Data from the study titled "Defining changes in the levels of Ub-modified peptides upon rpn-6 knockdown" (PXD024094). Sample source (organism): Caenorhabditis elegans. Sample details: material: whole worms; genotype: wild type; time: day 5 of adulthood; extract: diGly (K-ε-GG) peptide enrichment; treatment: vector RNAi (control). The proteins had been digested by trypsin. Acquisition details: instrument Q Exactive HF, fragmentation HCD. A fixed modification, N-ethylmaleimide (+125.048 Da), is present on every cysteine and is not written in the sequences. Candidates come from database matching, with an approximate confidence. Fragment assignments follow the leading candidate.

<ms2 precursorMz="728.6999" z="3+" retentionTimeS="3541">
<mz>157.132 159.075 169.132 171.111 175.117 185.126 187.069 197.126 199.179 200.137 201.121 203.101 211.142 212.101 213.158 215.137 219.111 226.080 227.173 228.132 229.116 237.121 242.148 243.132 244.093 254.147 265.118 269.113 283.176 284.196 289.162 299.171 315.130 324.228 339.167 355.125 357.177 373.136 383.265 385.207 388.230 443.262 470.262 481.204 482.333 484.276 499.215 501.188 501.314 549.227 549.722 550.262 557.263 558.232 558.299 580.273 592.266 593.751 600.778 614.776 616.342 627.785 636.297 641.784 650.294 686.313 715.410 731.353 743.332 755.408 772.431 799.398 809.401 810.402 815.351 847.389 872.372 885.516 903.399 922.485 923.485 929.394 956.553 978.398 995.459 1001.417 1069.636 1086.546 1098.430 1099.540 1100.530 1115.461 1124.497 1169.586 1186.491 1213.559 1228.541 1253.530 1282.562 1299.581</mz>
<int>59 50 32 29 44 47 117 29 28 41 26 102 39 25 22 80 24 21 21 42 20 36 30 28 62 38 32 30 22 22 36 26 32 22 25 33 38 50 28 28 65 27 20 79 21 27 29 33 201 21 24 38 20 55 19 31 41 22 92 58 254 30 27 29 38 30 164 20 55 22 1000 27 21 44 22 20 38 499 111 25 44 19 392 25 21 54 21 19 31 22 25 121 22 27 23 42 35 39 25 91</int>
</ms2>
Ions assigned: 175.117 is y1 +R, 289.162 is y2 +N, 388.230 is y3 +V, 501.314 is y4 +L, 616.342 is y5 +D, 715.410 is y6 +V, 772.431 is y7 +G, 885.516 is y8 +I, 443.262 is y8(2+), 956.553 is y9 +A, 1069.636 is y10 +I, 187.069 is b2 +GE, 244.093 is b3 +G, 373.136 is b4 +E, 743.332 is b6 +QK[GG], 872.372 is b7 +E, 1001.417 is b8 +E, 1115.461 is b9 +N, 558.232 is b9(2+), 1228.541 is b10 +I, 614.776 is b10(2+), 1299.581 is b11 +A, 650.294 is b11(2+), 755.408 is y7-17, 470.262 is y9-17(2+), 226.080 is b3-18, 355.125 is b4-18, 1098.430 is b9-17, 549.227 is b9-18(2+), 549.722 is b9-17(2+), 1282.562 is b11-17, 641.784 is b11-17(2+), 159.075 is a2, 157.132 is int(IA-28), 171.111 is int(IG), 185.126 is int(IA), 200.137 is int(NI-28), 201.121 is int(DL-28), 213.158 is int(LV), 228.132 is int(NI), 229.116 is int(DL), 242.148 is int(AIG), 299.171 is int(NIA), 315.130 is int(GEQ), 339.167 is int(ENI-18), 357.177 is int(ENI), 385.207 is int(IGVD)
Rank 1: GEGEQK[GG]EENIAIGVDLVNR [near certain]
Mods: a diglycine remnant of ubiquitin on K6 | Error: -1.8 ppm | Neutral mass: 2183.078 Da | Stretches of unproven order: G1-E2, Q5-K6